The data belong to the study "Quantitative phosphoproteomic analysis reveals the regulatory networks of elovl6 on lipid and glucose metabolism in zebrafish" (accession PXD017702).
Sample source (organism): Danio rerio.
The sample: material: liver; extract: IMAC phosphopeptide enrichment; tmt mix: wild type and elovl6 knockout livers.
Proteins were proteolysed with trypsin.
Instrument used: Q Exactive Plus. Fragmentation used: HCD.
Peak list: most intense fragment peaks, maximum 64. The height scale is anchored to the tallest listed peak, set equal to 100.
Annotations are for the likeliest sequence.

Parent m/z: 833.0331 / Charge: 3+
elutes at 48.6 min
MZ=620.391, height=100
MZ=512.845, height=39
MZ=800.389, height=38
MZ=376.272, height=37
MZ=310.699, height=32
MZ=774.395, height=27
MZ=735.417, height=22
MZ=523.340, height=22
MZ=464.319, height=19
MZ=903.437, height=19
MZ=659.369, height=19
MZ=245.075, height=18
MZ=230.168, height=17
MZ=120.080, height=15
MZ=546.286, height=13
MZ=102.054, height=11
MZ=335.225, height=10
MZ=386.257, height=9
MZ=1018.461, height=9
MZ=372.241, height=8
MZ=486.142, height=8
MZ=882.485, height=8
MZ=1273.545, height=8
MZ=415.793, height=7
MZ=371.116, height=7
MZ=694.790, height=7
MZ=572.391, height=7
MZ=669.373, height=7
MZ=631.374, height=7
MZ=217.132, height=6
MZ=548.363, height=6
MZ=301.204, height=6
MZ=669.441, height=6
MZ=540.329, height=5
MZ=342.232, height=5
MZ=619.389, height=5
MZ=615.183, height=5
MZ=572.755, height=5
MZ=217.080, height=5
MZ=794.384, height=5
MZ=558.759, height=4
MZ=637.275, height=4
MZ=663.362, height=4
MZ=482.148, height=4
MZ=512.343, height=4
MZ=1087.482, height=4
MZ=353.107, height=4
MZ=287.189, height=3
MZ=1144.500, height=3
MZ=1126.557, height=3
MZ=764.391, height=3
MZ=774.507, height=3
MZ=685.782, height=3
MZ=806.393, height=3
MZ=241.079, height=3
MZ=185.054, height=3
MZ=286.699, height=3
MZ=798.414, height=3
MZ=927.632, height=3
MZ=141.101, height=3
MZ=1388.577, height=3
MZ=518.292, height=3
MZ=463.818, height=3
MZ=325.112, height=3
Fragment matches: y1 at 376.272, y2 at 523.340, y3 at 620.391, y3(2+) at 310.699, y4 at 735.417, y5 at 882.485, y7 at 1126.557, b1 at 287.189, b2 at 386.257, b3 at 546.286, b4 at 659.369, b5 at 774.395, b6 at 903.437, b7 at 1018.461, b8-H3PO4 at 1087.482, b9-H3PO4 at 1144.500, b10-H3PO4 at 1273.545, b11-H3PO4 at 1388.577, a3 at 518.292, a4 at 631.374, internal-DE-CO at 217.080, internal-DE at 245.075, Imm-E at 102.054, Imm-F at 120.080, whole tag at 230.168
Candidates: {"(tmt)-GVC(cam)IDEDS(ph)GEDEFDPFK(tmt)": 0.99}
Modifications: a TMT 6/10/11-plex tag on the N-terminus, carbamidomethylation on C3, phosphorylation on S8 and a TMT 6/10/11-plex tag on K17
Molecular formula: C99[13C]8H160N21[15N]2O41PS
Calculated mass: 2496.0809 Da
Intensity explained: 61%
Bond coverage: 13 of 16
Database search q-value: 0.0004
Source protein: Double-strand break repair protein (mre11a, A0A8M9QPT3)
Protein's organism: Danio rerio
Observed mass: 2496.077 Da
Stretches of unproven order: S8-E10, D11-E12